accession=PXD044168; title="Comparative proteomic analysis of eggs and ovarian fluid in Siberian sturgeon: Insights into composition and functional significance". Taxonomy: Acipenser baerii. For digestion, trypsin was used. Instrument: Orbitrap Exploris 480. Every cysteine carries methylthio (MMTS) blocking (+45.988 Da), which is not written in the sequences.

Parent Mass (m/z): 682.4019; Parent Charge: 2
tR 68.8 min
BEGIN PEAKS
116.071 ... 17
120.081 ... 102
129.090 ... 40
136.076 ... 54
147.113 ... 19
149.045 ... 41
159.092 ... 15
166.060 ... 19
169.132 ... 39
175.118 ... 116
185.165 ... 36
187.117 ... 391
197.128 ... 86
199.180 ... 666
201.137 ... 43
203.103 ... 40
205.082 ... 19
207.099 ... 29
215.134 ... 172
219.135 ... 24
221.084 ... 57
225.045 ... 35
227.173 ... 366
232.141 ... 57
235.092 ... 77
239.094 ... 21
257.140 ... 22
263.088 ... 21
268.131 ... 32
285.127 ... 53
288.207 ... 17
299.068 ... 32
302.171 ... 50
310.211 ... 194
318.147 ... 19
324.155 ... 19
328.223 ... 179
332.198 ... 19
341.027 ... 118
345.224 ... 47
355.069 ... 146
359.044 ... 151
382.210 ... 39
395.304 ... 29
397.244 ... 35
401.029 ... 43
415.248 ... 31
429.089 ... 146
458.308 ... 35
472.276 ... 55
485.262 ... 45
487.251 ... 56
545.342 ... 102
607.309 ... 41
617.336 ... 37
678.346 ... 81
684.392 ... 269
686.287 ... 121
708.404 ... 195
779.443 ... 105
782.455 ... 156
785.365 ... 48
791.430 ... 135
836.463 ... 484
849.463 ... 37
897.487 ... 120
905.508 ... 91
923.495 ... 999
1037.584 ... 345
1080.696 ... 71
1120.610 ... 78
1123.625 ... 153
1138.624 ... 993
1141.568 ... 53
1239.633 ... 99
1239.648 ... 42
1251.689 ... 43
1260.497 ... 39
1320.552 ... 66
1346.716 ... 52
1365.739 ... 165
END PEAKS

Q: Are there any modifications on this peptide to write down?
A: No, there is none to report.

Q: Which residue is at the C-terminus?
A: Arginine, R.

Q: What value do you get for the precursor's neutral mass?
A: Result 1362.789 Da; calc: (m/z − 1.00728) × 2.

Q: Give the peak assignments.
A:
175.118,y1 +R
232.141,y2 +G
345.224,y3 +I
458.308,y4 +I
545.342,y5 +S
708.404,y6 +Y
779.443,y7 +A
836.463,y8 +G
923.495,y9 +S
227.173,b2 +LI
328.223,b3 +T
1120.610,y11-NH3
310.211,b3-H2O
199.180,a2
302.171,int. TLS
136.076,Y immonium

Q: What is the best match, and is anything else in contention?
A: LITLSGAYSIIGR [firm]

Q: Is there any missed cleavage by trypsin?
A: None.